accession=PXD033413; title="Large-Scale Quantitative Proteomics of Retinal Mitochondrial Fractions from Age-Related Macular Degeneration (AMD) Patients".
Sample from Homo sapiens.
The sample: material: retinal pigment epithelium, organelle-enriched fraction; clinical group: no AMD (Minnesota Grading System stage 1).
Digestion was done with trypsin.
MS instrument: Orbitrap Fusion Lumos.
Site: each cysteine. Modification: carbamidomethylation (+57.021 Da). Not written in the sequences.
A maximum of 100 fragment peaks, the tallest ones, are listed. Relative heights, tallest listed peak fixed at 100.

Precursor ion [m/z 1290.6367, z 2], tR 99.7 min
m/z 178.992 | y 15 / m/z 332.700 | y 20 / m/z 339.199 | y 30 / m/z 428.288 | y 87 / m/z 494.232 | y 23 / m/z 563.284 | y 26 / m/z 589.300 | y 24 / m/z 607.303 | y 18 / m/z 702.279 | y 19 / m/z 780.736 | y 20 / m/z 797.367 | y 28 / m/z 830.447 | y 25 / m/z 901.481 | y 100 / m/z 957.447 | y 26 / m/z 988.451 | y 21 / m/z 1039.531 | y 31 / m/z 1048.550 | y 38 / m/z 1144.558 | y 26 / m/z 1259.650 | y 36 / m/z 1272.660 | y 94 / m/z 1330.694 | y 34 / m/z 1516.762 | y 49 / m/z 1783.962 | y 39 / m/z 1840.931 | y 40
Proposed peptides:
1. GQAGGGGPGTGPGLGEAGSLATCELPLAK (fairly confident, 90%)
Calculated monoisotopic mass: 2579.2650 Da | Error: -2.4 ppm | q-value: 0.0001 | Source protein: Methionine-R-sulfoxide reductase B2, mitochondrial (MSRB2, Q9Y3D2) | Precursor neutral mass: 2579.259 Da
Identified fragments:
428.288 y4
797.367 b11
830.447 y7
1039.531 y22-H2O++
1048.550 y22++
1259.650 y12
1330.694 y13
1516.762 y15
1840.931 y19